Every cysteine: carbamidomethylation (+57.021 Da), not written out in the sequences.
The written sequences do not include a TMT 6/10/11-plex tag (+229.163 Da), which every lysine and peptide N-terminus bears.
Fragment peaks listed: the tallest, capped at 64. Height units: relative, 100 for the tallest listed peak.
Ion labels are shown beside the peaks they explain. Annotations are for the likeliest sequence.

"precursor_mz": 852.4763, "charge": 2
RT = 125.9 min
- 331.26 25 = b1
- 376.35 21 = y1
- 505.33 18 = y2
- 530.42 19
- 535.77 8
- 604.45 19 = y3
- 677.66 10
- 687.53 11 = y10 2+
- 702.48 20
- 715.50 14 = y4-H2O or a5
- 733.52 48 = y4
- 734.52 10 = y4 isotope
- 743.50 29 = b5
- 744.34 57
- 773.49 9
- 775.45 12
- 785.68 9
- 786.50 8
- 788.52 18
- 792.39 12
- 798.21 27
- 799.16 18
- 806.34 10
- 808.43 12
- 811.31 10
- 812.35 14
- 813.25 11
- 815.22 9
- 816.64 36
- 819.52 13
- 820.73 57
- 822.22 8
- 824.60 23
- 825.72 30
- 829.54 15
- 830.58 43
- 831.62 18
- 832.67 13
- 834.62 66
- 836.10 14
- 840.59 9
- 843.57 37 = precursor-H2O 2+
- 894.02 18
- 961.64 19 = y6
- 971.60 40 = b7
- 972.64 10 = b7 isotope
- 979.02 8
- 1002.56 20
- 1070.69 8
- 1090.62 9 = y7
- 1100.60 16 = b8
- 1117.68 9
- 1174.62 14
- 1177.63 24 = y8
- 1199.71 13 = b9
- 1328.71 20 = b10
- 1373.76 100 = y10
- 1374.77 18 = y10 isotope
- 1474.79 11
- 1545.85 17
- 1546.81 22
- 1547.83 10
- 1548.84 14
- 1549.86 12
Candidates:
* TPVSELDEVEK - 99%
Modifications: only the fixed ones
Formula: C69[13C]8H128N14[15N]2O26
Monoisotopic mass: 1702.9395 Da
Mass error: -0.8 ppm
Share of listed intensity explained: 38%
Cleavages seen: 8 of 10
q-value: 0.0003
Species: Mus musculus
Neutral mass: 1702.938 Da
Order not shown by the fragments: P2-V3, L6-D7

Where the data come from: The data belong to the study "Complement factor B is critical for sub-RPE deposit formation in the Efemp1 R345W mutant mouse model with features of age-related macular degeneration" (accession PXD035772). Origin (species): Mus musculus. For digestion, trypsin was used. Instrument: Orbitrap Fusion Lumos (fragmentation by CID). Fragment masses are of low resolution, good to about 0.5 m/z.